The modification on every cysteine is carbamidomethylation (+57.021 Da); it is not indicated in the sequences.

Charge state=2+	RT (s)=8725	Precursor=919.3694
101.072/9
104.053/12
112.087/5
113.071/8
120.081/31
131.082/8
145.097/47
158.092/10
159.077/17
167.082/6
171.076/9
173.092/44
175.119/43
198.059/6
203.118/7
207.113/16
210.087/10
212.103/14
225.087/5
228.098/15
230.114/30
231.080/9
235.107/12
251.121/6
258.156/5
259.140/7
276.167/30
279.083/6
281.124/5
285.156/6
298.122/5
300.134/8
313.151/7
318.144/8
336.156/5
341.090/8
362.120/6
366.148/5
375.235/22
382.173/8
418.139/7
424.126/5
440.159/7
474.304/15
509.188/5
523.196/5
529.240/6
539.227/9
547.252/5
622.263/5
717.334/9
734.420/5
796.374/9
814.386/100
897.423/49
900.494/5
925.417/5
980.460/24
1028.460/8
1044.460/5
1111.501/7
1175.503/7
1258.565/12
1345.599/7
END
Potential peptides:
- TAGTSFM[Oxidation]MT[Phospho]PY[Phospho]VVTR - high
PTMs: oxidation on M7, phosphorylation on T9 and phosphorylation on Y11 | Calculated monoisotopic mass: 1836.7229 Da | Precursor mass error: +0.7 ppm | Bonds covered: 8 of 14 | Order not fixed by the main ion series: T1-A2, T4-T9
Peak assignments: y1 at 175.119 | y2 at 276.167 | y3 at 375.235 | y4 at 474.304 | y5 at 717.334 | y6 at 814.386 | b2 at 173.092 | b3 at 230.114 | y1-NH3 at 158.092 | y2-H2O at 258.156 | y2-NH3 at 259.140 | y6-H2O at 796.374 | y7-H3PO4 at 897.423 | y8-H3PO4 at 1028.460 | y9-H3PO4 at 1175.503 | b3-H2O at 212.103 | b4-H2O at 313.151 | b6-H2O at 547.252 | a2 at 145.097 | internal GT-CO at 131.082 | internal GT at 159.077 | internal SF-CO at 207.113 | internal SF at 235.107 | internal M[Oxidation]M at 279.083 | internal TSF-H2O at 318.144 | internal TSF at 336.156 | internal PY[Phospho] at 341.090 | internal PY[Phospho]V at 440.159 | internal PY[Phospho]VV at 539.227 | imm M at 104.053 | imm R-NH3 at 112.087 | imm F at 120.081

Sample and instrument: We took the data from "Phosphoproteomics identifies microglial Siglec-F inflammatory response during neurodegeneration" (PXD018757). Sample organism: Mus musculus. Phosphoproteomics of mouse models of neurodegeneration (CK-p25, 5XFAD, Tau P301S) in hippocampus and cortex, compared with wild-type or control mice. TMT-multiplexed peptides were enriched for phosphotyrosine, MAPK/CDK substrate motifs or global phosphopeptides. enzyme=trypsin. Peptide fragmentation: HCD.